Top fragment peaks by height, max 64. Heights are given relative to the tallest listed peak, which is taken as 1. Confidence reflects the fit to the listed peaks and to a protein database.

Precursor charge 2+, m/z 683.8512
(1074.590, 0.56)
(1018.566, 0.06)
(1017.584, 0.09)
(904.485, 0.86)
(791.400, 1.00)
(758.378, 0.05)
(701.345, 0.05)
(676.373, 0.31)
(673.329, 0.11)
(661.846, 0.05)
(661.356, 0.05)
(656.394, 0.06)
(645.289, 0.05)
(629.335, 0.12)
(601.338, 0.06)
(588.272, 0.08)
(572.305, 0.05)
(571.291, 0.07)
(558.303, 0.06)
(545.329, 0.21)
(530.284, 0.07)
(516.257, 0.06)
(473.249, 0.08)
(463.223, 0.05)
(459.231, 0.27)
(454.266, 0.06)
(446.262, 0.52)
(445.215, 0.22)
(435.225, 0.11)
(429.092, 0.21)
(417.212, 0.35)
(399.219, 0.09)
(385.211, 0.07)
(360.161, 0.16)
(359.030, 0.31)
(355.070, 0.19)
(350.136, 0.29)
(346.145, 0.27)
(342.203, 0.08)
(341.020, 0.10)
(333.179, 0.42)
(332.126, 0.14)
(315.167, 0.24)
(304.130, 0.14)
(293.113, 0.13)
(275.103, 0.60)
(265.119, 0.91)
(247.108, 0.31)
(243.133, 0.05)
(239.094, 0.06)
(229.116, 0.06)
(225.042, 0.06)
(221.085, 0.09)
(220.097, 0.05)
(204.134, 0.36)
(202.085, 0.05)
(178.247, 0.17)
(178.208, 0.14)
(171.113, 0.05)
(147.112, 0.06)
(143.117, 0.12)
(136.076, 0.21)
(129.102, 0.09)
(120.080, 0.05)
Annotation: 129.102 is y1-H2O | 136.076 is Y immonium | 143.117 is int(GL-CO) | 147.112 is y1 | 171.113 is int(GL) | 204.134 is y2 | 243.133 is int(IE) | 265.119 is a2 | 275.103 is b2-H2O | 293.113 is b2 | 315.167 is y3-H2O | 332.126 is b3-H2O | 333.179 is y3 | 342.203 is int(LID) | 346.145 is int(DMV) | 350.136 is b3 | 360.161 is int(IDM) | 435.225 is a4 | 445.215 is b4-H2O | 446.262 is y4 | 459.231 is int(IDMV) | 463.223 is b4 | 545.329 is y5 | 673.329 is b6-H2O | 676.373 is y6 | 791.400 is y7 | 904.485 is y8 | 1074.590 is y10
Candidate: EYGLIDMVIEGK, high, 99%
Modified residues: none | Formula: C61H99N13O20S | Monoisotopic mass: 1365.6850 Da | Explained intensity: 70% | From protein: Uncharacterized protein (I4F81_008442, A0ACC3C6S4) | Neutral mass: 1365.688 Da | Residues whose order the peaks leave open: E1-Y2

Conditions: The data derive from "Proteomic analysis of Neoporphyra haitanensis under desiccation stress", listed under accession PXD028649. This sample is of Pyropia haitanensis origin. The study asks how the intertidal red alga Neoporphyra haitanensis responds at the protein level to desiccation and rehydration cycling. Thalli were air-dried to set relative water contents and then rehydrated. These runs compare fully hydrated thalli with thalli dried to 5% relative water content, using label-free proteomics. Recorded for this sample: material: thalli; treatment: desiccation to 5% relative water content. Proteins were cut into peptides with trypsin. Instrument and fragmentation method: Orbitrap Fusion Lumos, HCD.